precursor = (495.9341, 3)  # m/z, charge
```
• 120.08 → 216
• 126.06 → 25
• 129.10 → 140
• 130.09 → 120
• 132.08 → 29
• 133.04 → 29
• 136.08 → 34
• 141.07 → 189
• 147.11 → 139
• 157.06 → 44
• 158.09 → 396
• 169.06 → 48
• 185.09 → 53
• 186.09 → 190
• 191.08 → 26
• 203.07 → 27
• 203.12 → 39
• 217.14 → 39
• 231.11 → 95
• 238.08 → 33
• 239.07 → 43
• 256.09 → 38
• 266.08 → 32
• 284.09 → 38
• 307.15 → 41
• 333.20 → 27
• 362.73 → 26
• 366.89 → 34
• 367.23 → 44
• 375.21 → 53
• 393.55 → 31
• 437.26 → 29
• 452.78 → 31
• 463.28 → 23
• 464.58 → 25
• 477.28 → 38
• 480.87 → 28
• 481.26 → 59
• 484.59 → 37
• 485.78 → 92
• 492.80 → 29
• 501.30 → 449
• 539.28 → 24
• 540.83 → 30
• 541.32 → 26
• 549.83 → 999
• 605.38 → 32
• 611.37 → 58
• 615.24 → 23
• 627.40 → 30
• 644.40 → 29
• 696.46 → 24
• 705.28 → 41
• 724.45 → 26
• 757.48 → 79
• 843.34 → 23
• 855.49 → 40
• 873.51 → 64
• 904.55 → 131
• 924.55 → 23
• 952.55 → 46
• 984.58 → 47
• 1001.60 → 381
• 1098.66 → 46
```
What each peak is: immonium F = 120.08 | y1-H2O = 129.10 | y1-NH3 = 130.09 | y1 = 147.11 | a2 = 158.09 | b2-NH3 = 169.06 | b2 = 186.09 | SD internal = 203.07 | b3-NH3 = 256.09 | y3 = 375.21 | y7 2+ = 452.78 | y8-NH3 2+ = 492.80 | y8 2+ = 501.30 | y9-NH3 2+ = 541.32 | y9 2+ = 549.83 | PPFLR internal = 611.37 | PFLRL internal = 627.40 | y5 = 644.40 | PPFLRL internal = 724.45 | y6 = 757.48 | y7 = 904.55 | y8-NH3 = 984.58 | y8 = 1001.60 | y9 = 1098.66
ID: NASDPPFLRLPMK
Assignment confidence: secure, 99%
Lower-ranked matches: none found
Monoisotopic mass: 1484.7810 Da; Mass error: -0.3 ppm; Intensity explained: 69%; Protein's organism: Trichoplusia ni; Order not shown by the fragments: N1-A2, S3-D4, R9-L10, P11-M12

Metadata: Organism of origin: Trichoplusia ni. Conditions of this sample: strain: High Five cells; material: purified recombinant human UBR4/KCMF1/CALM1 complex with copurified insect proteins; extract: HisTrap affinity and size-exclusion purification. Protease for the digest: trypsin. The instrument in this experiment was Orbitrap Exploris 480; ions were fragmented by HCD.